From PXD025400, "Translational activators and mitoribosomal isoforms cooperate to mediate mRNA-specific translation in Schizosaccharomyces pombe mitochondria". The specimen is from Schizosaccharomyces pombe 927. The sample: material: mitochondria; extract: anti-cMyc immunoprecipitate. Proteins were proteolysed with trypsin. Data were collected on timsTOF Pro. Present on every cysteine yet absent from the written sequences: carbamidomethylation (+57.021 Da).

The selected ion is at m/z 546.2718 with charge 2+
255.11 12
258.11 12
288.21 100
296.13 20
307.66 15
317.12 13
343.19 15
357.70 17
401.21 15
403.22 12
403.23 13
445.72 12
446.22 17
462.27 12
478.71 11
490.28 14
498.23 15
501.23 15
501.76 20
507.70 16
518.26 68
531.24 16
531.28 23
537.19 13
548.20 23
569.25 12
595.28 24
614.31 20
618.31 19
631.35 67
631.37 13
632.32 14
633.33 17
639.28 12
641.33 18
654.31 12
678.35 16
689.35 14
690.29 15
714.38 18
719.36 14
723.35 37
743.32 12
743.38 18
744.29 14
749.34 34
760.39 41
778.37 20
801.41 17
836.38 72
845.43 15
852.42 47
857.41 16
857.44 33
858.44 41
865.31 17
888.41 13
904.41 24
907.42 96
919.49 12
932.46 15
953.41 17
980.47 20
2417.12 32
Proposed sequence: ALASMEENVK [fairly confident]
Calculated monoisotopic mass: 1090.5329 Da
Share of listed intensity explained: 16%
Bonds covered: 4 of 9
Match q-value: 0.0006
From protein: Intermembrane lipid transfer protein vps1302 (vps1302, O42926)
Position in protein: 87-96
Residues the ladder does not order: A1-L2, E6-K10
Identified fragments:
y8+	907.42
y7+	836.38
y6+	749.34
y5+	618.31
b4+	343.19